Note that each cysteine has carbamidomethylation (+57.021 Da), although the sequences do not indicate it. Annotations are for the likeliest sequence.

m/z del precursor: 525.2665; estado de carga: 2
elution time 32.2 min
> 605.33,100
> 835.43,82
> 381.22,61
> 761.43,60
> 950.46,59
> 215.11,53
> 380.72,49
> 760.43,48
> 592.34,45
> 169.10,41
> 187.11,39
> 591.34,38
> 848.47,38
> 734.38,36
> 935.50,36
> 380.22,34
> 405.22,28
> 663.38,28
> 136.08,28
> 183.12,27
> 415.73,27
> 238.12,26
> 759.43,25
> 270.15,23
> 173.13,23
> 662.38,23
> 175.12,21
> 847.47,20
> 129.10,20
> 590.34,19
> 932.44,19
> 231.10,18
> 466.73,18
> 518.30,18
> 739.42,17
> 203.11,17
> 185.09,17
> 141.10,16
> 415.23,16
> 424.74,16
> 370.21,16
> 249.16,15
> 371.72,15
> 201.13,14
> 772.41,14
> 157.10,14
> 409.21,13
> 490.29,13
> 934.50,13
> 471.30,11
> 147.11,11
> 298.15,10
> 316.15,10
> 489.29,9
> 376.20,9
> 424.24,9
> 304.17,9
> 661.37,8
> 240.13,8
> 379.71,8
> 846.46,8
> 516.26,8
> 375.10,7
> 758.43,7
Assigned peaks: 175.12 (y1 +R), 304.17 (y2 +E), 405.22 (y3 +T), 518.30 (y4 +L), 605.33 (y5 +S), 734.38 (y6 +E), 835.43 (y7 +T), 950.46 (y8 +D), 215.11 (b2 +VD), 316.15 (b3 +T), 409.21 (y7-H2O²⁺), 932.44 (y8-H2O), 466.73 (y8-H2O²⁺), 298.15 (b3-H2O), 187.11 (a2), 516.26 (prec-H2O²⁺)
Top candidate: VDTESLTER (near certain, 99%)
Calculated mass: 1048.5037 Da
Mass error: +14.1 ppm
Share of listed intensity explained: 33%
Bonds covered: 8 of 8
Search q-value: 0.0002
Organism: Brochothrix thermosphacta
Stretches of unproven order: none

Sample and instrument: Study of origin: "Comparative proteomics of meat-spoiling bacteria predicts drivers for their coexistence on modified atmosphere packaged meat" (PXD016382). Conditions of this sample: material: bacterial cells; medium: meat simulation medium; time: exponential growth phase. Enzyme used for proteolysis: trypsin. Instrument: Q Exactive HF-X; fragmentation: HCD.